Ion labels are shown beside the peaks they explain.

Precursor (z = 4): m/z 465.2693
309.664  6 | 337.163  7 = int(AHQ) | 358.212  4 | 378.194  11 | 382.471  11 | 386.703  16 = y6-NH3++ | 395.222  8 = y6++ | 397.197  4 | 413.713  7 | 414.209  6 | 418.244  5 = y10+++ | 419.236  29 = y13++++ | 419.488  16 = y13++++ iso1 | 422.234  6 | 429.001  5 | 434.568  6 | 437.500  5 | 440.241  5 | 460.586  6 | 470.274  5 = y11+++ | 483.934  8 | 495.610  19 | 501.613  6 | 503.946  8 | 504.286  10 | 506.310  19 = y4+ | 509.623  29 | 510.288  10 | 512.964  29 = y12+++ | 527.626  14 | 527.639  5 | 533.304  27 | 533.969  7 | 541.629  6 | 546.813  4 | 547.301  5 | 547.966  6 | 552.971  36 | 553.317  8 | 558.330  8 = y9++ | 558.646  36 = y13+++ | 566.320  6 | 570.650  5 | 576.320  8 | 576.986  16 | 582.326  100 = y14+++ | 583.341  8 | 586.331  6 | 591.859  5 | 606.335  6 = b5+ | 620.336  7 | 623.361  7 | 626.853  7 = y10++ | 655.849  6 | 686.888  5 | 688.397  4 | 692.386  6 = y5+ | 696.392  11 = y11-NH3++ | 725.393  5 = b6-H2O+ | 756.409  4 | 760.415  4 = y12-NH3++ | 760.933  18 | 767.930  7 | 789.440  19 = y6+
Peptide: LAHQRHGRLPWARLF
Estimated probability: 0.99
PTMs: none
Calculated mass: 1857.0387 Da
Precursor error: +5.1 ppm
Protein match: Glutathione hydrolase 1 proenzyme (Ggt1, Q60928)

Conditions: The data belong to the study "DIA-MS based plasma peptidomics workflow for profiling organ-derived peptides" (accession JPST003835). Biological source: Mus musculus. Sample conditions: material: kidney; extract: endogenous peptide extract. Protease: none. MS instrument: timsTOF HT.